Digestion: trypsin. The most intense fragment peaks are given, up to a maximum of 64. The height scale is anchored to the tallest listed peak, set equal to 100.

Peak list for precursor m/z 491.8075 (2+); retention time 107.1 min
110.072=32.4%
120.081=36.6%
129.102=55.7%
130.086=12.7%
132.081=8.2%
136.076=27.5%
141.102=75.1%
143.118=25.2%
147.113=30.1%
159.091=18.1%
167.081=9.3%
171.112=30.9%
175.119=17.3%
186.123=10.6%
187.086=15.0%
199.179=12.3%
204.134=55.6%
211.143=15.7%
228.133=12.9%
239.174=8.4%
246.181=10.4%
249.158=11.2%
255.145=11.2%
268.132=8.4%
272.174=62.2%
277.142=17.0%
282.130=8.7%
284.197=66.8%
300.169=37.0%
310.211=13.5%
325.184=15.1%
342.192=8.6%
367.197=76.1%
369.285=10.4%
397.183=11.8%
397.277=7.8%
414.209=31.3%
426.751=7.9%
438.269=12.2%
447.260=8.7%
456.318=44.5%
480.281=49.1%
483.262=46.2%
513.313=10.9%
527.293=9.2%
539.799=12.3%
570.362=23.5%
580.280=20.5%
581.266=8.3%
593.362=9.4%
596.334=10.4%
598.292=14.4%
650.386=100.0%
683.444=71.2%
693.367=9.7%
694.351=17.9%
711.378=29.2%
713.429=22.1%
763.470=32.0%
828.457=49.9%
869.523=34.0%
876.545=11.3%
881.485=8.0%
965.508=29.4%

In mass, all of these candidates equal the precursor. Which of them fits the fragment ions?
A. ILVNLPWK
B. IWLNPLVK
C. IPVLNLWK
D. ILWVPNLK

Answer B: IWLNPLVK. How many b and y ions match? 2 for A, 8 for B, 4 for C and 3 for D.

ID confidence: confident
What each peak is: y1 147.113; y2 246.181; y4 456.318; y5 570.362; y6 683.444; y7 869.523; b2 300.169; b4 527.293; y1-H2O 129.102; y1-NH3 130.086; y7-NH3++ 426.751; a2 272.174; internal PLV 310.211; internal LNPL 438.269; imm(W) 159.091
Likely co-fragmented peptide: GNKNPSLLGILYGK/3 at m/z 491.95, with y2 204.134; y3 367.197; b4 414.209; y4 480.281; y5 593.362; b6 598.292; y6 650.386; b7 711.378; y7 763.470; b9 881.485